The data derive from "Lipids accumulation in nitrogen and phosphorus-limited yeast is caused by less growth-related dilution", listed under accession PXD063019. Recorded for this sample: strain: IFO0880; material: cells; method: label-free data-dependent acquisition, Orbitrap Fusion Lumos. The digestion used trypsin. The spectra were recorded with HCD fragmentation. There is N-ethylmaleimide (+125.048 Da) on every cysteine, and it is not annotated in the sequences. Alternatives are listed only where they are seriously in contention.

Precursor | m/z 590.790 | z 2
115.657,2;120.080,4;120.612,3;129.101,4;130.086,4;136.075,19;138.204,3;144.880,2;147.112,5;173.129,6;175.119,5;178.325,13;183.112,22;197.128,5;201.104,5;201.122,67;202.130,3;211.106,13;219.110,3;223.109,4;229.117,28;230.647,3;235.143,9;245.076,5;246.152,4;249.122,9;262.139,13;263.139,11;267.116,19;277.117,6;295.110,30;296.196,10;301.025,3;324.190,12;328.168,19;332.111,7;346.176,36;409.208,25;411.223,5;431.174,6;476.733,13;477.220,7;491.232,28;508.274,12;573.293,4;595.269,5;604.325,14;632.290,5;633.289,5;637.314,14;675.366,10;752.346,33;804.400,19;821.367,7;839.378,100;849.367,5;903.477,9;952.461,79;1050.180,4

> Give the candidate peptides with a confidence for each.
EVLSDEVFDK
How sure: 99%
Other candidates: n/a

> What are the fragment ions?
y1 147.11
y2 262.14
y3 409.21
y4 508.27
y5 637.31
y6 752.35
y7 839.38
y8 952.46
y8(2+) 476.73
b2 229.12
y1-H2O 129.10
y1-NH3 130.09
y7-H2O 821.37
b2-H2O 211.11
b3-H2O 324.19
b4-H2O 411.22
a2 201.12
int(DE) 245.08
int(SDE) 332.11
int(SDEV) 431.17
Imm-F 120.08

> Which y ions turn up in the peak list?
y1, y2, y3, y4, y5, y6, y7 and y8.